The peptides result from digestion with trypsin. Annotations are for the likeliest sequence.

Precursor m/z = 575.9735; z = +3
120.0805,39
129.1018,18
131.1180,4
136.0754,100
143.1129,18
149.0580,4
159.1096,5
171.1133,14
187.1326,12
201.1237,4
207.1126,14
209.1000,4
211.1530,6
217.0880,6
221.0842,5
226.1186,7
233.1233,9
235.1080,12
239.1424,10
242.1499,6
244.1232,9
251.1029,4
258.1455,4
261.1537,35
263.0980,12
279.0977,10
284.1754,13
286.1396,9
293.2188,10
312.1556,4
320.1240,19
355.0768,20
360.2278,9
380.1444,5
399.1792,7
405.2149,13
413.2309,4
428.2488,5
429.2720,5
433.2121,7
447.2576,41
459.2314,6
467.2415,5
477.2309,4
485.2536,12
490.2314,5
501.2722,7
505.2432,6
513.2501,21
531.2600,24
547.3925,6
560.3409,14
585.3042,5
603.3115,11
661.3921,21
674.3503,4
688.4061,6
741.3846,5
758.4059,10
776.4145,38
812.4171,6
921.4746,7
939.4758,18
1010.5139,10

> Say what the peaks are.
y(2) +NK 261.15, y(3) +V 360.23, y(4) +S 447.26, y(5) +I 560.34, y(6) +T 661.39, y(7) +D 776.41, y(8) +Y 939.48, y(9) +A 1010.51, b(2) +FD 263.10, b(3) +G 320.12, b(4) +I 433.21, b(6) +LG 603.31, y(1)-H2O 129.10, y(7)-H2O 758.41, y(8)-H2O 921.47, b(6)-H2O 585.30, a(2) 235.11, a(4) 405.21, internal-GI 171.11, internal-IS 201.12, internal-GLA 242.15, internal-YD-CO 251.10, internal-YD 279.10, internal-DGI 286.14, internal-YDT 380.14, imm. F 120.08, imm. Y 136.08

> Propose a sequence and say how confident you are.
FDGILGLAYDTISVNK (confidence 99%)

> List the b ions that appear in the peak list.
b2, b3, b4 and b6.

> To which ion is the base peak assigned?
The signal at m/z 136.0754 corresponds to imm. Y, namely the immonium ion of tyrosine.

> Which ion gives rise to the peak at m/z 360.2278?
The peak at m/z 360.2278 is the ion y(3), which here means the last 3 residues (VNK), charge 1+.